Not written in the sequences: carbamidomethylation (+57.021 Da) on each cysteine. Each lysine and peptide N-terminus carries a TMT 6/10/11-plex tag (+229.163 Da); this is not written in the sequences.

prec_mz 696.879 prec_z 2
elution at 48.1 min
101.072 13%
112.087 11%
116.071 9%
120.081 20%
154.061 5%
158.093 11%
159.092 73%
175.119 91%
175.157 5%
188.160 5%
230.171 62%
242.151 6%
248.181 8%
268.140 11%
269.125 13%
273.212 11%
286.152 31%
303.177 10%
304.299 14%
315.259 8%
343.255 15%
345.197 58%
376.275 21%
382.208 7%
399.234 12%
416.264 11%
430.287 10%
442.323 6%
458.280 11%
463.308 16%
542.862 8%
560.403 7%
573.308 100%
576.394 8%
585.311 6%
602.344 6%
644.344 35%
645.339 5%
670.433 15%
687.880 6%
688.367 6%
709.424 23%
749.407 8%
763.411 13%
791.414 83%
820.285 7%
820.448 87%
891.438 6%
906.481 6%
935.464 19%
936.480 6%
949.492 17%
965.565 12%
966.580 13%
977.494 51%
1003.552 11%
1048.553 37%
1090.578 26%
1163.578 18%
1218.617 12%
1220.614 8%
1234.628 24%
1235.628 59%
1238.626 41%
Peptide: DIDAFWLQR
Conf.: 0.99
Explained intensity: 67%
Bond coverage: 8 of 8
Observed mass: 1391.743 Da
Stretches of unproven order: none
Labelled peaks:
y1: 175.119
y2: 303.177
y3: 416.264
y4: 602.344
y5: 749.407
y6: 820.448
y7: 935.464
y8: 1048.553
b1: 345.197
b2: 458.280
b3: 573.308
b4: 644.344
b5: 791.414
b6: 977.494
b7: 1090.578
y1-NH3: 158.093
y2-NH3: 286.152
y3-NH3: 399.234
y4-NH3: 585.311
a2: 430.287
a6: 949.492
parent-H2O++: 687.880
parent-NH3++: 688.367
internal LQ: 242.151
immonium Q: 101.072
immonium R-NH3: 112.087
immonium F: 120.081
immonium W: 159.092
intact tag: 230.171

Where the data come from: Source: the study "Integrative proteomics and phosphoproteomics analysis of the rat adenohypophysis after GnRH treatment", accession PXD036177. The biological source of the sample is Rattus norvegicus. Digestion: trypsin. MS instrument: Q Exactive HF | fragmentation: HCD.